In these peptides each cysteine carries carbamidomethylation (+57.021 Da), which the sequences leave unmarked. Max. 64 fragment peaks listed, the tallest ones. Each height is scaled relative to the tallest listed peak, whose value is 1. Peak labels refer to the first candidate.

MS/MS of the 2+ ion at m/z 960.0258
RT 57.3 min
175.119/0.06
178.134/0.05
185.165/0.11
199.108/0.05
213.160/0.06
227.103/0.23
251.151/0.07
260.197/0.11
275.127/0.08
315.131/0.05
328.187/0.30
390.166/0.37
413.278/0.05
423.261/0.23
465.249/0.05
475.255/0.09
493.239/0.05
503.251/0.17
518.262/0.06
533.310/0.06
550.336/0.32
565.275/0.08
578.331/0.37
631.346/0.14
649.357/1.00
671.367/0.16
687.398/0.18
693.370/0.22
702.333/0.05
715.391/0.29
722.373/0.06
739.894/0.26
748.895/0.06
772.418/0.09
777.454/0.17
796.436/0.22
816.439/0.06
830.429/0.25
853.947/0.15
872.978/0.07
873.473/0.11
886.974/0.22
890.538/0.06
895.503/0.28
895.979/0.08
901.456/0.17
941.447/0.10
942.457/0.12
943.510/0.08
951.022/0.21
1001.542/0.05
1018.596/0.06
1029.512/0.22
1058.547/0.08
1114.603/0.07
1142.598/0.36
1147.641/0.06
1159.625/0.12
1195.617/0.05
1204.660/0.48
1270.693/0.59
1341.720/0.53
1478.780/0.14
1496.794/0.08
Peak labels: 260.197 y2 +LK, 423.261 y3 +Y, 649.357 y5 +PE, 777.454 y6 +K, 890.538 y7 +L, 1018.596 y8 +Q, 1147.641 y9 +E, 1204.660 y10 +G, 1341.720 y11 +H, 671.367 y11++, 1478.780 y12 +H, 739.894 y12++, 796.436 y13++ +L, 853.947 y14++ +D, 213.160 b2 +LV, 328.187 b3 +D, 578.331 b5 +LH, 715.391 b6 +H, 772.418 b7 +G, 901.456 b8 +E, 1029.512 b9 +Q, 1142.598 b10 +L, 1270.693 b11 +K, 1496.794 b13 +PE, 748.895 b13++, 830.429 b14++ +Y, 886.974 b15++ +L, 631.346 y5-H2O, 185.165 a2, 550.336 a5, 687.398 a6, 1114.603 a10, 951.022 parent-H2O++, 199.108 int(PE-CO), 227.103 int(PE), 251.151 int(LH), 275.127 int(HH), 315.131 int(GEQ), 390.166 int(PEY), 465.249 int(VDLH), 503.251 int(PEYL), 518.262 int(KPEY)
ID: LVDLHHGEQLKPEYLK
Confidence: 99%
Mods: none | Precursor mass error: +3.0 ppm | Matched intensity: 82% | From protein: Glutathione S-transferase delta (GST delta, Q60GK5) | Protein positions: 32-47 | Organism: Bombyx mori

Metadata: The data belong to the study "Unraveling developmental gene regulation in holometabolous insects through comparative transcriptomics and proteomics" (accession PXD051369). Sample from Bombyx mori. Sample details: material: whole animal; time: pupa, day 3 post-pupation; stage: pupa. Digestion enzyme: trypsin. Spectra were acquired by HCD fragmentation; the instrument was Orbitrap Exploris 480.